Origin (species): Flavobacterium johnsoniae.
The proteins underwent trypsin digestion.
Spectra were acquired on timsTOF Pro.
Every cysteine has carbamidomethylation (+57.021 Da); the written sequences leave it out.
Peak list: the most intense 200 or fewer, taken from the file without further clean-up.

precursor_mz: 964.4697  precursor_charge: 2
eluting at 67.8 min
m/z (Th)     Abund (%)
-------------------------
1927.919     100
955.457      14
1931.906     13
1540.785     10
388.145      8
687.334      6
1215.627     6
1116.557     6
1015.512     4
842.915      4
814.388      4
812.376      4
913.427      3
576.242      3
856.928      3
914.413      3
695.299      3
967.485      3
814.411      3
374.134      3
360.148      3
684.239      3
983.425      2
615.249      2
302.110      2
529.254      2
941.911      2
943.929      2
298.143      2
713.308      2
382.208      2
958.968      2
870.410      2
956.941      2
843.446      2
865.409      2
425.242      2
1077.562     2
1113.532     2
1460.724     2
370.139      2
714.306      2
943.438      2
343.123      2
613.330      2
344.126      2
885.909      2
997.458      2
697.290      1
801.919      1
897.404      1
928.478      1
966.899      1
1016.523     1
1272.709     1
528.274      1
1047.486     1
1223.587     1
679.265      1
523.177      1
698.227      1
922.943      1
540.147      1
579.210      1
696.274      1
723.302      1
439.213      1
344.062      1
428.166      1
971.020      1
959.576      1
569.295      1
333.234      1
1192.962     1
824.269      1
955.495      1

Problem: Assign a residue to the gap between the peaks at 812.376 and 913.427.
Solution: They sit 101.051 apart, and that matches threonine (T) (residue mass 101.048).

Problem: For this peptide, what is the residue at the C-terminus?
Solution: K (lysine).

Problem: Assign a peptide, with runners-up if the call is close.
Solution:
#1 NEGSPEVVTSIQTFYEK | 99%

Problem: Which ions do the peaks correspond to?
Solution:
a4 360.148
b4-H2O 370.139
b4 388.145
internal PEVV 425.242
y3 439.213
y5 687.334
b7-H2O 695.299
b7-NH3 696.274
b7 713.308
b7 iso1 714.306
b8 812.376
y14^2 814.411
y15^2 842.915
b9 913.427
y7 928.478
parent-H2O^2 955.457
b10-NH3 983.425
y8 1015.512
y8 iso1 1016.523
b11 1113.532
y9 1116.557
y10 1215.627
b12-H2O 1223.587
y13 1540.785
parent 1927.919

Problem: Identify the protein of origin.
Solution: tRNA (guanine-N(7)-)-methyltransferase (trmB, A0A1M5GXB0), residues 191 to 207.

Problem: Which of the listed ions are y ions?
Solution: y3, y5, y7, y8, y9, y10, y13, y14 and y15.